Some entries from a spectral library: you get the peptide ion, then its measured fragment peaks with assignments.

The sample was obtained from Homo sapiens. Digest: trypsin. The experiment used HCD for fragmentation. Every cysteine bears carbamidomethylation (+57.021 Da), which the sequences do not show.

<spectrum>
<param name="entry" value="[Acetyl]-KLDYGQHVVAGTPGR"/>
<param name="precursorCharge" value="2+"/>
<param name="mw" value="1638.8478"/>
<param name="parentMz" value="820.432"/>
<mz>143.118 175.119 183.055 256.202 272.172 282.146 284.197 312.168 329.194 399.224 422.220 430.242 454.220 487.264 534.297 558.301 562.287 576.314 585.279 613.332 619.311 621.325 657.369 663.336 670.335 678.837 685.360 713.355 735.385 740.374 747.375 756.439 780.385 787.395 787.888 788.892 797.388 798.421 799.414 802.917 810.400 811.430 811.926 812.917 813.383 843.433 856.442 870.412 884.428 893.498 907.433 944.477 955.499 983.494 1008.479 1021.552 1078.578 1082.565 1153.605 1210.630 1241.638 1293.664 1311.669 1356.672</mz>
<y>0.11 0.23 0.04 0.48 0.25 0.06 0.23 0.15 0.81 0.55 0.10 0.12 0.27 0.46 0.11 0.84 0.10 0.03 0.07 0.04 0.04 0.46 1.00 0.12 0.07 0.38 0.04 0.03 0.12 0.07 0.14 0.49 0.03 0.03 0.14 0.17 0.03 0.07 0.06 0.07 0.03 0.39 0.54 0.07 0.05 0.28 0.13 0.04 0.33 0.67 0.32 0.07 0.12 0.56 0.07 0.16 0.52 0.33 0.23 0.08 0.29 0.11 0.19 0.44</y>
<ann>"a1+" "y1+" "" "a2+" "" "" "b2+" "y3-NH3+" "y3+" "b3+" "" "y4+" "" "y5+" "a4+" "y6+" "b4+" "" "" "" "b5+" "y12++" "y7+" "" "" "y13++" "" "" "y14++" "" "b6+" "y8+" "" "" "" "" "" "" "" "" "" "p-H2O++" "p-NH3++" "" "" "" "" "" "b7+" "y9+" "" "" "a8+" "b8+" "" "y10+" "y11+" "b9+" "b10+" "b11+" "y12+" "b12-H2O+" "b12+" "y13+"</ann>
</spectrum>
Conf.: near certain, 99%

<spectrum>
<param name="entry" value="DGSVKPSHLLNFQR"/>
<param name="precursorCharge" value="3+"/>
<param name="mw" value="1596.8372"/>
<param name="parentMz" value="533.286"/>
<mz>110.072 129.102 145.061 159.113 173.055 175.119 199.181 202.119 214.083 227.175 228.171 232.093 242.077 251.150 260.088 286.151 303.177 313.151 313.187 322.152 331.160 341.146 347.187 359.157 381.698 382.198 390.703 395.692 404.701 422.251 435.238 447.246 450.246 452.241 461.243 464.262 475.938 494.944 517.784 521.320 527.283 527.615 547.260 549.318 556.305 563.328 564.288 574.805 579.285 620.352 636.343 653.327 660.350 669.885 671.335 676.424 677.372 688.341 693.370 713.399 790.463 808.394 1111.607 1112.594</mz>
<y>0.13 0.15 0.05 0.03 0.11 0.12 0.08 0.06 0.04 0.04 0.02 0.05 0.15 0.02 0.17 0.03 0.06 0.05 0.02 0.02 0.02 0.13 0.02 0.04 0.03 0.03 0.17 0.07 0.33 0.04 0.03 0.07 0.24 0.03 0.16 0.05 0.02 0.08 0.03 0.03 0.06 0.09 0.06 0.03 0.11 0.05 0.84 0.03 0.02 0.10 0.02 0.03 0.05 0.03 0.08 0.03 1.00 0.08 0.04 0.03 0.37 0.36 0.05 0.04</y>
<ann>"immonium H" "" "a2+" "" "b2+" "y1+" "int LL-CO" "" "" "int LL" "int VK" "a3+" "b3-H2O+" "int HL" "b3+" "y2-NH3+" "y2+" "" "int KPS" "int PSH" "a4+" "b4-H2O+" "" "b4+" "" "" "" "b8-H2O++" "b8++" "" "int PSHL" "" "y3+" "b9-H2O++" "b9++" "y7++" "y12+++" "y13+++" "b10++" "" "p-H2O+++" "p-NH3+++" "y4-NH3+" "" "y9++" "" "y4+" "b11++" "" "y10++" "" "b7-H2O+" "y5-NH3+" "y11++" "b7+" "" "y5+" "" "" "y12++" "y6+" "b8+" "y9+" ""</ann>
</spectrum>
Conf.: near certain, 99%

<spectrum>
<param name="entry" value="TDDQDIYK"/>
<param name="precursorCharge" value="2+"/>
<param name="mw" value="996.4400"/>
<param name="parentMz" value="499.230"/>
<mz>102.055 129.066 129.102 130.049 130.086 136.075 143.117 147.113 171.076 173.056 173.128 179.048 181.061 185.056 187.107 189.087 197.128 199.070 201.086 201.123 203.066 204.134 215.103 215.138 217.082 231.061 241.081 244.091 244.166 245.077 258.145 273.123 276.155 310.176 332.108 359.118 391.181 402.165 423.258 444.207 464.708 472.202 474.146 484.214 490.215 516.729 521.220 538.281 543.279 575.193 599.243 641.250 649.318 656.355 666.345 704.301 754.333 768.297 781.373 784.330 862.367 886.348 896.403 897.385</mz>
<y>0.40 0.31 0.42 0.10 0.29 0.19 0.06 0.62 0.37 0.11 0.32 0.33 0.07 0.08 0.29 0.44 0.08 0.27 0.07 0.26 0.08 0.07 0.10 0.09 1.00 0.07 0.10 0.08 0.10 0.44 0.24 0.10 0.10 0.55 0.08 0.35 0.12 0.11 0.10 0.12 0.06 0.08 0.08 0.11 0.07 0.08 0.09 0.21 0.08 0.07 0.07 0.11 0.20 0.27 0.27 0.07 0.25 0.10 0.94 0.07 0.07 0.07 0.52 0.12</y>
<ann>"" "" "y1-H2O+" "" "y1-NH3+" "immonium Y" "" "y1+" "" "" "" "" "" "" "" "a2+" "" "b2-H2O+" "" "" "int DD-CO" "" "" "" "b2+" "int DD" "" "int DQ" "" "" "" "" "" "y2+" "b3+" "int DDQ" "" "" "y3+" "" "" "int DQDI" "int DDQD" "" "p-H2O++" "" "" "y4+" "" "b5+" "" "" "y5-NH3+" "" "y5+" "" "" "" "y6+" "" "" "" "y7+" ""</ann>
</spectrum>
Conf.: near certain, 99%